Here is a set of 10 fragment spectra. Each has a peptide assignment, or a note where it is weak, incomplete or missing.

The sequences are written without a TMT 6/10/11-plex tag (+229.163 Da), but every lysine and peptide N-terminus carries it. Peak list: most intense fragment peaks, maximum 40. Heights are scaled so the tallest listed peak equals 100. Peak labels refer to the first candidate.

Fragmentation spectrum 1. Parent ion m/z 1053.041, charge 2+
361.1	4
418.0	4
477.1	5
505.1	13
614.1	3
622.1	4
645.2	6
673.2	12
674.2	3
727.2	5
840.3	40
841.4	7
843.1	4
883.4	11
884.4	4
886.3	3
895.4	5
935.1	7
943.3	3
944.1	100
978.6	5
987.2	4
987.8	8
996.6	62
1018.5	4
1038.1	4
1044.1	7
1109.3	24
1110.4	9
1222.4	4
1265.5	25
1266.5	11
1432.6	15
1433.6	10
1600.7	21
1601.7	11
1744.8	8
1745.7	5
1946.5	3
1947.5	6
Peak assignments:
- b_8, 996.6
- y_9, 840.3
- b_11, 1265.5
- y_12, 1109.3
- y_17, 1600.7
- y_15, 1432.6
- b_3, 505.1
- b_5, 673.2
- b_7, 883.4
- y_17 isotope, 1601.7
- b_11 isotope, 1266.5
- y_15 isotope, 1433.6
- y_12 isotope, 1110.4
- y_19, 1744.8
- y_9 isotope, 841.4
- prec-H2O^2, 1044.1
- a_5, 645.2
- a_3, 477.1
- y_8, 727.2
- y_19 isotope, 1745.7
- b_2, 418.0
- b_1, 361.1
- y_13, 1222.4
- b_7 isotope, 884.4
- y_7, 614.1
- b_5 isotope, 674.2
Peptide call: MGSPAPLLPGDLLGGGSDSI, carrying a sodium ion in place of a proton (+21.982 Da) at an undetermined site - low

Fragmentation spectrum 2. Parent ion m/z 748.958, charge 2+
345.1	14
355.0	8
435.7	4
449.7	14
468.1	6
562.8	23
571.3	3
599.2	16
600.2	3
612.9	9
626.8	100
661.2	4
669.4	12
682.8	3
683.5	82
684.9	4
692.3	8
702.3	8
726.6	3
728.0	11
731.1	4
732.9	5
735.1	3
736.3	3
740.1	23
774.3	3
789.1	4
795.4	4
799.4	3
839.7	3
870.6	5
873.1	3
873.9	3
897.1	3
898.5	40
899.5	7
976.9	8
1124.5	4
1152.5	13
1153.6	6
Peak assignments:
- b_7^2, 626.8
- b_8^2, 683.5
- b_4, 898.5
- prec-H2O^2, 740.1
- b_6^2, 562.8
- y_5, 599.2
- b_1, 345.1
- b_4^2, 449.7
- y_8, 1152.5
- b_2, 702.3
- y_3-H2O, 355.0
- b_4 isotope, 899.5
- y_8 isotope, 1153.6
- y_7, 795.4
- b_6, 1124.5
- b_3, 799.4
- y_5 isotope, 600.2
Peptide call: DKPVPEQIL - very high

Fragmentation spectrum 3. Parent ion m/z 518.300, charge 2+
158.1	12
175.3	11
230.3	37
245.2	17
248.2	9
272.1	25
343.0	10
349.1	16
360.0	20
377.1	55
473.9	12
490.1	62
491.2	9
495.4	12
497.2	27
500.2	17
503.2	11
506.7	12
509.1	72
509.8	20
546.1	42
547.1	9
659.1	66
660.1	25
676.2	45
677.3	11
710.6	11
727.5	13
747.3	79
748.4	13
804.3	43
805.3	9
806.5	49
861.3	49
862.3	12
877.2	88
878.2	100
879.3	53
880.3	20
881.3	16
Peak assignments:
- b_4, 747.3
- prec-H2O^2, 509.1
- y_6, 659.1
- b_2, 490.1
- b_1, 377.1
- b_6, 861.3
- b_3, 676.2
- b_5, 804.3
- y_5, 546.1
- y_6 isotope, 660.1
- y_4, 360.0
- a_1, 349.1
- b_4 isotope, 748.4
- b_6 isotope, 862.3
- b_3 isotope, 677.3
- y_4-NH3, 343.0
- b_2 isotope, 491.2
- b_5 isotope, 805.3
- y_5 isotope, 547.1
Peptide call: FLWAGGR - very high

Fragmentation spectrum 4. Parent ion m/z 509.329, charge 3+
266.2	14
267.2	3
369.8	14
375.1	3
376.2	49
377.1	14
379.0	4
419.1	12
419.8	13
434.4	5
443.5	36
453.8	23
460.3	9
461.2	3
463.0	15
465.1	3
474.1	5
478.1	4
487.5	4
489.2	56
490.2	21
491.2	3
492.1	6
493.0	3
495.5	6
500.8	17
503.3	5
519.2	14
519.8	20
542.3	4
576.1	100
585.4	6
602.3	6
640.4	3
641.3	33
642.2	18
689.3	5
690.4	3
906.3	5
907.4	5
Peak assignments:
- b_9^2, 576.1
- y_2, 489.2
- y_1, 376.2
- y_6^2, 443.5
- b_4, 641.3
- b_7-H2O^2, 453.8
- y_2 isotope, 490.2
- b_7^2, 463.0
- y_1 isotope, 377.1
- b_5^2, 369.8
- b_8^2, 519.2
- b_6^2, 419.1
- y_3, 602.3
- y_4, 689.3
- b_7-NH3, 907.4
- b_3, 542.3
- y_4 isotope, 690.4
Peptide call: SPQVPVSLLK - very high

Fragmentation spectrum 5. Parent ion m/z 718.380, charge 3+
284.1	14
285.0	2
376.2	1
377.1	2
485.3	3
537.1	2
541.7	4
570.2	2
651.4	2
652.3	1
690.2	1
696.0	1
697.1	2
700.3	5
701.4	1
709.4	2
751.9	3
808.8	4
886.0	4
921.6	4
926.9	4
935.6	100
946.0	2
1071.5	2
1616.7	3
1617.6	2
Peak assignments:
- b_18^2, 935.6
- y_3, 284.1
- b_17^2, 886.0
- b_15^2, 808.8
- b_10^2, 541.7
- b_15, 1616.7
- b_14^2, 751.9
- b_9^2, 485.3
- y_7, 651.4
- b_11^2, 570.2
- y_11, 1071.5
- b_1, 377.1
- y_6, 537.1
- b_15 isotope, 1617.6
- y_7 isotope, 652.3
Peptide call: FPPLGGGGGIGYEANPGVPPA - high

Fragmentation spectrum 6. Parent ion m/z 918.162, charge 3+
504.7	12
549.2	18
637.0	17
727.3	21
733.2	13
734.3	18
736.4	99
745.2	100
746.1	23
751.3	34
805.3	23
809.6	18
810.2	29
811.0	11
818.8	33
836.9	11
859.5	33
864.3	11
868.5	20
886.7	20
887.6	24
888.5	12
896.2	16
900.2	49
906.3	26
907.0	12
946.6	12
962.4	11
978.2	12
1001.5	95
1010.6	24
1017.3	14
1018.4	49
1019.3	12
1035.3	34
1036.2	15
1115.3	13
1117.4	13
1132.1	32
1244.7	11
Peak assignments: -
Peptide call: unknown

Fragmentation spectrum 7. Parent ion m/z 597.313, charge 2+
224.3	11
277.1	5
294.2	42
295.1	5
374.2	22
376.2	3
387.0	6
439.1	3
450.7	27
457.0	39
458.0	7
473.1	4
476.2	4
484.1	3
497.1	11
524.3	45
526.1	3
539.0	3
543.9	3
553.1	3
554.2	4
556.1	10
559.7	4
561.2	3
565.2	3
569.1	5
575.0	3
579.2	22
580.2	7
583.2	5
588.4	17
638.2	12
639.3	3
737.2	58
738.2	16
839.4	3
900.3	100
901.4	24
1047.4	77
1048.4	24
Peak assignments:
- b_6, 900.3
- b_7, 1047.4
- b_5, 737.2
- y_2, 294.2
- y_3, 457.0
- b_7 isotope, 1048.4
- b_6 isotope, 901.4
- prec-H2O^2, 588.4
- b_5 isotope, 738.2
- b_4, 638.2
- y_4, 556.1
- y_3 isotope, 458.0
- b_3-H2O, 473.1
- b_4 isotope, 639.3
- y_3-H2O, 439.1
- y_4-NH3, 539.0
Peptide call: GFGFVYFQ - very high

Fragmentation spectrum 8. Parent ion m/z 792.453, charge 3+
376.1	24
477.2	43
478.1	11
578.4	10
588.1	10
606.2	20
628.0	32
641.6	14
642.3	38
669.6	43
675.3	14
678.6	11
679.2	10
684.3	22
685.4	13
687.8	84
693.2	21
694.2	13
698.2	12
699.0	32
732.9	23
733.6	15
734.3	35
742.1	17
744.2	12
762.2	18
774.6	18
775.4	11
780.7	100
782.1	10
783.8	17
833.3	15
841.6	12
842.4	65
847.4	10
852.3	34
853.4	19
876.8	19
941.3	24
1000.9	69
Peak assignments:
- b_17^2, 1000.9
- b_14^2, 842.4
- y_2, 477.2
- b_10^2, 642.3
- b_6, 852.3
- y_1, 376.1
- b_12-H2O^2, 732.9
- b_4, 684.3
- y_4, 693.2
- y_3, 606.2
- b_6 isotope, 853.4
- y_12^2 or y_5-H2O, 762.2
- b_12^2, 742.1
- b_11^2, 698.2
- y_2 isotope, 478.1
Peptide call: IVELPAPADFLSLSSETK - high

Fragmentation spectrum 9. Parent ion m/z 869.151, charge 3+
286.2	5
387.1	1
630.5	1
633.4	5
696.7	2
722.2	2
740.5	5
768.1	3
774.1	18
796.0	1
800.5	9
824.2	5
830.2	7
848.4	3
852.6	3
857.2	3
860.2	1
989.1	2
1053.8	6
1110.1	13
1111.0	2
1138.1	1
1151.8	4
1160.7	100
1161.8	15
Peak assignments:
- b_17^2, 1160.7
- b_16^2, 1110.1
- b_15^2, 1053.8
- y_3, 286.2
- b_7^2, 633.4
- b_17-H2O^2, 1151.8
- b_11^2, 852.6
- y_4, 387.1
Peptide call: TFTVTEKPEVIDASELTPAV - high

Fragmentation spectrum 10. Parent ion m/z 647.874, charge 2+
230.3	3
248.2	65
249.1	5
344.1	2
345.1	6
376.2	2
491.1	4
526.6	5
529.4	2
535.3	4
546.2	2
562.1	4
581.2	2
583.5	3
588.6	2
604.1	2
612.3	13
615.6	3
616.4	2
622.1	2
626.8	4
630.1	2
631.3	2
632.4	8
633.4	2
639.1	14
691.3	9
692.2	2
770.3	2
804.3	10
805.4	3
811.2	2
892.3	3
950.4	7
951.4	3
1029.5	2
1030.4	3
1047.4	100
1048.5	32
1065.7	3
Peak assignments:
- prec-H2O^2, 639.1
- y_5 or b_5, 804.3
- y_4, 691.3
- y_3, 562.1
- b_3, 604.1
- y_4 isotope, 692.2
- b_1, 344.1
- y_1, 376.2
Peptide call: NFIEADK - moderate

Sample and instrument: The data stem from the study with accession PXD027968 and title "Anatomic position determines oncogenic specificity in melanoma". Species sampled: Homo sapiens. The sample: strain: WM3918; material: melanoma cells; genotype: CRKL overexpression; extract: anti-V5 immunoprecipitation; multiplexed groups: V5-tagged CRKL bait (6 replicates) and untagged CRKL control (5 replicates). Enzyme used for proteolysis: trypsin. The instrument was Orbitrap Fusion Lumos, and the fragmentation method was CID. Fragments were measured at unit resolution, so match them within 0.5 m/z.